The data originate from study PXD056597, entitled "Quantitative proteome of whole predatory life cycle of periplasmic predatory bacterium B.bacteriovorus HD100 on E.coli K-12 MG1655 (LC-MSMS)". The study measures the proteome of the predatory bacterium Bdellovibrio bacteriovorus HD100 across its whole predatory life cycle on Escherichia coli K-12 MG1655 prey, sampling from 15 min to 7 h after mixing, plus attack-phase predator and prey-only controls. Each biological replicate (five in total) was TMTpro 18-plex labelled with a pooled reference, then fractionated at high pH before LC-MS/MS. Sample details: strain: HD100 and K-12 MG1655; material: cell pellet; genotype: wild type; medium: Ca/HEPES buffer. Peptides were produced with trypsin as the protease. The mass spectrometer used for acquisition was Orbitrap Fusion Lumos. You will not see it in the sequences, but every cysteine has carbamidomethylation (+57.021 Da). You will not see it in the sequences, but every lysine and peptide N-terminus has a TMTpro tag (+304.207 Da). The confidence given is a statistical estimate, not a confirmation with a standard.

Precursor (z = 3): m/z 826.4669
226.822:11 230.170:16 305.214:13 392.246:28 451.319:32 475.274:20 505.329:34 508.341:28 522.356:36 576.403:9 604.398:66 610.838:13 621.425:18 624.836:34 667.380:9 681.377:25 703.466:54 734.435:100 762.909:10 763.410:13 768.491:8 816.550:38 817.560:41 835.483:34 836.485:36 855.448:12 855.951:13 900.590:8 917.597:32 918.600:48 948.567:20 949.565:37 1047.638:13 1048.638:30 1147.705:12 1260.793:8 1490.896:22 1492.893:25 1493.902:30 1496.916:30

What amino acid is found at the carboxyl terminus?
K = lysine.

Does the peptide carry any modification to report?
No modifications to list.

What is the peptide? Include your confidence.
  RYPLDNGQLYQGFVAK	99%

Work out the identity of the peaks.
451.319: y1; 522.356: y2; 621.425: y3; 768.491: y4; 475.274: b5++; 624.836: b8++; 681.377: b9++; 762.909: b10++; 855.448: b12++; 505.329: y2-NH3; 604.398: y3-NH3; 305.214: tag ion; 763.410: b10++ isotope; 855.951: b12++ isotope

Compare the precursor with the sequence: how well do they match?
theoretical_mz=826.4647; error=+2.6 ppm.

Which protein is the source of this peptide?
2-oxoadipate dioxygenase/decarboxylase (Bd2420, Q6MKH3), residues 239 to 254.

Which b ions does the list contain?
b5, b8, b9, b10 and b12.

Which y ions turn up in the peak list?
y1, y2, y3 and y4.